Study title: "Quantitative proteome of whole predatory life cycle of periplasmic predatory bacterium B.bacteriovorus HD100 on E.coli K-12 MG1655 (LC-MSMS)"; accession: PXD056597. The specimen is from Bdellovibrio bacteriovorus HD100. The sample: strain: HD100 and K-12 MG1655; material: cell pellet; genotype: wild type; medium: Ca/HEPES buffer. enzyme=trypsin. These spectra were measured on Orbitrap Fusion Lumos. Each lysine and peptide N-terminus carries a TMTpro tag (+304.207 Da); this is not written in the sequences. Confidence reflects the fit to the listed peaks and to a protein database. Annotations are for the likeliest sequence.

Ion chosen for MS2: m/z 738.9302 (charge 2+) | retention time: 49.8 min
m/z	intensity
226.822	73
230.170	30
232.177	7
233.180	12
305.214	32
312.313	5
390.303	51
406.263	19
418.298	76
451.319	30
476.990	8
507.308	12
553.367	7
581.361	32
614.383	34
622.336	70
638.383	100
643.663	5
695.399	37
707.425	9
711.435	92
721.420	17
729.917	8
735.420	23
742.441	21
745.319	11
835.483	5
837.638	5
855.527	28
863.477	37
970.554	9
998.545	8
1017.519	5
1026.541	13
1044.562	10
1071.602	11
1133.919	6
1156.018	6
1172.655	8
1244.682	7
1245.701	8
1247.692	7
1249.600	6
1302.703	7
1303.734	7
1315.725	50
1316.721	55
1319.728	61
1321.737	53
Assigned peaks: 451.319: y1 | 614.383: y2 | 742.441: y3 | 855.527: y4 | 970.554: y5 | 1071.602: y6 | 406.263: b1 | 507.308: b2 | 622.336: b3 | 735.420: b4 | 863.477: b5 | 1026.541: b6 | 707.425: a4 | 835.483: a5 | 998.545: a6 | 729.917: precursor-H2O^2 | 305.214: whole tag
Likeliest peptide: TTDIQYK
How sure: 99%
Also possible: none
Modifications: only the fixed ones; Theoretical neutral mass: 1475.8481 Da; Share of listed intensity explained: 30%; Bonds covered: 6 of 6; Precursor neutral mass: 1475.846 Da; Residues whose order the peaks leave open: none